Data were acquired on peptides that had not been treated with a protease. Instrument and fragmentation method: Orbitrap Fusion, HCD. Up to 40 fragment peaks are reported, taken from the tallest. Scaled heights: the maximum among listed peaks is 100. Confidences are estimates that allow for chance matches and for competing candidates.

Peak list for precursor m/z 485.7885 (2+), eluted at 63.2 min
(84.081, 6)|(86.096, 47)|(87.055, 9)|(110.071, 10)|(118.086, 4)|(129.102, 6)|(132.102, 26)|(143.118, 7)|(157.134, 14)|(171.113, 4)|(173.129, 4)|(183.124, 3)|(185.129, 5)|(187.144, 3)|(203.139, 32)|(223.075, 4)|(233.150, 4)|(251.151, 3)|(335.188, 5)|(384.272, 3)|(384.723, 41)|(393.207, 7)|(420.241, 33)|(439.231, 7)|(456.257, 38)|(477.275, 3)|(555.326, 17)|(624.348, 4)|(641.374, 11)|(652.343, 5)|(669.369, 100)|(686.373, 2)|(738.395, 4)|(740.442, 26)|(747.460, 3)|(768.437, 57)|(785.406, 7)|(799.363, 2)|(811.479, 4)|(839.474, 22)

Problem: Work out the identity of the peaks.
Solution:
132.102 y1 +L
203.139 y2 +A
456.257 b4
555.326 b5 +V
669.369 b6 +N
335.188 b6²⁺
768.437 b7 +V
384.723 b7²⁺
839.474 b8 +A
420.241 b8²⁺
185.129 y2-H2O
439.231 b4-NH3
652.343 b6-NH3
641.374 a6
740.442 a7
811.479 a8
477.275 prec-NH3²⁺
143.118 VA-CO internal
171.113 VA internal
86.096 L/I immonium
87.055 N immonium

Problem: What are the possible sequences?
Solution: RALDVNVAL (confidence 0.99)

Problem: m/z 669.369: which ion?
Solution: m/z 669.369 corresponds to b6, i.e. the first 6 residues (RALDVN), charge 1+.

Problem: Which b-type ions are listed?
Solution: b4, b5, b6, b7 and b8.

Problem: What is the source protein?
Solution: Retinol-binding protein 1 (RBP1, P09455), residues 22 to 30.